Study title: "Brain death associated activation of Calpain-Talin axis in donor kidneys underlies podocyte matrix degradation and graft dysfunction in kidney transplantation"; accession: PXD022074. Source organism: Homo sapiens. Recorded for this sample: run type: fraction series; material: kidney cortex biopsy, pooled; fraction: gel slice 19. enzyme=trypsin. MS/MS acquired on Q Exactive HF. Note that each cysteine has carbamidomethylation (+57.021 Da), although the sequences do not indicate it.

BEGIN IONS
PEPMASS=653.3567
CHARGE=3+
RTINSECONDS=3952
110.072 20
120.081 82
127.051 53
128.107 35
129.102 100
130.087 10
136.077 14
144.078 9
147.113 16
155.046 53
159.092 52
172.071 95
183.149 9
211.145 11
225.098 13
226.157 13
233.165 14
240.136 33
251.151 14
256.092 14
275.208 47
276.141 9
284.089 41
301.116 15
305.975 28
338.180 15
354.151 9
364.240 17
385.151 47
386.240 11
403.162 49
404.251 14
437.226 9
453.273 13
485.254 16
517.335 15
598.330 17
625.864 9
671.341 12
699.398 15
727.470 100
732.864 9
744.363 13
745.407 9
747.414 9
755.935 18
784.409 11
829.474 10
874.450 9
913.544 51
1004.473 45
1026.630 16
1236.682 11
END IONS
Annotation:
147.113	y1 +K
275.208	y2 +K
404.251	y3 +E
517.335	y4 +I
727.470	y6 +PL
364.240	y6(2+)
913.544	y7 +W
1026.630	y8 +L
625.864	y10(2+) +SH
699.398	y11(2+) +F
755.935	y12(2+) +L
829.474	y13(2+) +F
172.071	b2 +GN
301.116	b3 +E
129.102	y1-18
130.087	y1-17
386.240	y3-18
155.046	b2-17
284.089	b3-17
144.078	a2
183.149	internal-PL-28
211.145	internal-PL
225.098	internal-SH
251.151	internal-HL
338.180	internal-SHL
437.226	internal-HLW
453.273	internal-PLIE
110.072	imm H
120.081	imm F
159.092	imm W
Leading candidate: GNEFLFSHLWPLIEKK 99%
Calculated monoisotopic mass: 1957.0462 Da; Precursor error: +1.1 ppm; From protein: Isoamyl acetate-hydrolyzing esterase 1 homolog (IAH1, Q2TAA2); Location: 204-219; Taxon: Homo sapiens; Observed mass: 1957.048 Da